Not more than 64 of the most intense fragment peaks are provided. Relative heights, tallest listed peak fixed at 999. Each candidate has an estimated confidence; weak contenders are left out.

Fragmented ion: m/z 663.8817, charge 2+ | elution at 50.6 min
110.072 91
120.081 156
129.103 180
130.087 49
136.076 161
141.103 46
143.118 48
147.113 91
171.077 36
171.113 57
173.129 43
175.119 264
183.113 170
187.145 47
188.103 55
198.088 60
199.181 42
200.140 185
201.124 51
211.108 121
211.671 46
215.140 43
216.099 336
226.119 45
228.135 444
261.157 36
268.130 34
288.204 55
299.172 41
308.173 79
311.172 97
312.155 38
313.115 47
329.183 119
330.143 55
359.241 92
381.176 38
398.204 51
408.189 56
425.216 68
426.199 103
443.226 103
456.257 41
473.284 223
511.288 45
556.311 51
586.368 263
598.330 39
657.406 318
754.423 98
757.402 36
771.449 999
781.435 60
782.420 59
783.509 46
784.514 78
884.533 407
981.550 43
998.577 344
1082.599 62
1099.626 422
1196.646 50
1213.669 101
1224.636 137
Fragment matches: 175.119 [y1]; 288.204 [y2]; 359.241 [y3]; 473.284 [y4]; 586.368 [y5]; 657.406 [y6]; 771.449 [y7]; 884.533 [y8]; 998.577 [y9]; 1099.626 [y10]; 1213.669 [y11]; 228.135 [b2]; 329.183 [b3]; 443.226 [b4]; 556.311 [b5]; 456.257 [y4-NH3]; 754.423 [y7-NH3]; 981.550 [y9-NH3]; 1082.599 [y10-NH3]; 1196.646 [y11-NH3]; 598.330 [y11-H2O++]; 211.108 [b2-NH3]; 311.172 [b3-H2O]; 312.155 [b3-NH3]; 425.216 [b4-H2O]; 426.199 [b4-NH3]; 200.140 [a2]; 188.103 [internal NT-CO]; 198.088 [internal NT-H2O]; 216.099 [internal NT]; 299.172 [internal INA]; 330.143 [internal NTN]
First choice: INTNINALNALR
Conf.: 99%
Close rivals: nothing close
Chemical formula: C56H99N19O18
Explained intensity: 72%
Bond coverage: 11 of 11
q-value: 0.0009

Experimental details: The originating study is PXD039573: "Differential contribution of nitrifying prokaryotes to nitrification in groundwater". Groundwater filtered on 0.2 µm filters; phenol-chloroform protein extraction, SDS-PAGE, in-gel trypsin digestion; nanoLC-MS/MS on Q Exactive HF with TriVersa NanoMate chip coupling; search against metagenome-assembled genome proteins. Experimental condition: material: groundwater filter biomass (0.2 µm); setting: karstic carbonate rock aquifer groundwater; extract: phenol-chloroform protein extract, in-gel tryptic digest. Protease for the digest: trypsin. Mass spectrometer: Q Exactive HF. Fragmentation method: HCD.